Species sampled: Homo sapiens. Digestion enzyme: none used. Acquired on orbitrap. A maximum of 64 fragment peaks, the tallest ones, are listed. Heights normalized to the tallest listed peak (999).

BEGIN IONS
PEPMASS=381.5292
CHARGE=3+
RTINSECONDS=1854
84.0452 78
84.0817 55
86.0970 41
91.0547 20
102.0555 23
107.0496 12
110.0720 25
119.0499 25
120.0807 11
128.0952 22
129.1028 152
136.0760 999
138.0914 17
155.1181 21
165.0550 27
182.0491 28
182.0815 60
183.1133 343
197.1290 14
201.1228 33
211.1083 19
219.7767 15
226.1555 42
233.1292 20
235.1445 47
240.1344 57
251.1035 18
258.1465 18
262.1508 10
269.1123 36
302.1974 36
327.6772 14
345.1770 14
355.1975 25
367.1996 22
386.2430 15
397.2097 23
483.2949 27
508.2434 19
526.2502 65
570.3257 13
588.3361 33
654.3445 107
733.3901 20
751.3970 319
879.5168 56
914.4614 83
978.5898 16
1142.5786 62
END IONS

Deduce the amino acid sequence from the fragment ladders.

With m/z 381.5292 and charge 3+, the precursor has a neutral mass of 1141.566 Da.

The y-ion series, read from the C-terminus, with a start of 19.018 (water plus a proton):
y1 182.0815: +163.0637 = Y
y2 269.1123: +87.0308 = S
y3 397.2097: +128.0974 = K
y4 526.2502: +129.0405 = E
y5 654.3445: +128.0943 = K
y6 751.3970: +97.0525 = P
y7 914.4614: +163.0644 = Y
The gap from the last y ion to the whole peptide (MH+) is 228.11, which corresponds to possibly D + L/I, or E + V, or M + P (order not shown)

Together the steps give {228.11}YPKEKSY, with each open stretch written as its mass.

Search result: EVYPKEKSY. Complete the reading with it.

228.11 = EV (calculated 228.111)
The whole peptide comes to 1141.566 Da, against 1141.566 measured.

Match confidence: firm, 99%
Labelled peaks: 84.0452 is Imm-E-18, 84.0817 is Imm-K-17, 102.0555 is a1, 136.0760 is Imm-Y, 182.0815 is y1, 201.1228 is a2, 211.1083 is b2-18, 226.1555 is int. PK, 240.1344 is int. KE-18, 251.1035 is y2-18, 258.1465 is int. KE, 269.1123 is y2, 327.6772 is y5^2, 345.1770 is int. EKS, 355.1975 is int. PKE, 367.1996 is y6-18^2, 397.2097 is y3, 483.2949 is int. PKEK, 508.2434 is y4-18, 526.2502 is y4, 570.3257 is int. PKEKS, 654.3445 is y5, 733.3901 is y6-18, 751.3970 is y6, 914.4614 is y7, 1142.5786 is prec